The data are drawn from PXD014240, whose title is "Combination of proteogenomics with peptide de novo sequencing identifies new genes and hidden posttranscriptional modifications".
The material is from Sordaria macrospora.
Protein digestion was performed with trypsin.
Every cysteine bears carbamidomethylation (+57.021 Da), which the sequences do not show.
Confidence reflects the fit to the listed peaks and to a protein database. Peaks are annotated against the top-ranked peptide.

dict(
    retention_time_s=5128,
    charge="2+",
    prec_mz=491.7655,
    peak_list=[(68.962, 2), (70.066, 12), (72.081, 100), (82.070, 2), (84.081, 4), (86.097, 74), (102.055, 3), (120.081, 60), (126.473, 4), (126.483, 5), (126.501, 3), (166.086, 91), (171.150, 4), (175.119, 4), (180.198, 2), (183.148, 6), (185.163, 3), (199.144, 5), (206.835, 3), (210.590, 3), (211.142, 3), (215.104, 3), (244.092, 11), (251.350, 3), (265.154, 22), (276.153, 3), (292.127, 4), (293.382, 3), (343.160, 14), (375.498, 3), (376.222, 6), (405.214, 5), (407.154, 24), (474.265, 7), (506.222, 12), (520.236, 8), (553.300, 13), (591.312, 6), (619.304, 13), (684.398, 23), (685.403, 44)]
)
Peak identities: 166.086 y1 +F, 265.154 y2 +V, 215.104 b2 +VD, 343.160 b3 +Q, 506.222 b4 +Y, 619.304 b5 +L, 591.312 a5, 171.150 VV-CO internal, 199.144 VV internal, 244.092 DQ internal, 292.127 QY internal, 376.222 YLV internal, 405.214 QYL internal, 407.154 DQY internal, 520.236 DQYL internal, 72.081 imm V, 86.097 imm L/I, 120.081 imm F
Putative peptide: VDQYLVVF (high)
Modifications: none
Calculated mass: 981.5171 Da
Precursor mass error: -0.7 ppm
Explained intensity: 75%
Bonds covered: 6 of 7
Source protein: Autophagy-related protein 3 (SMACR_05399, A0A8S8ZMV5)
Order not fixed by the main ion series: V1-D2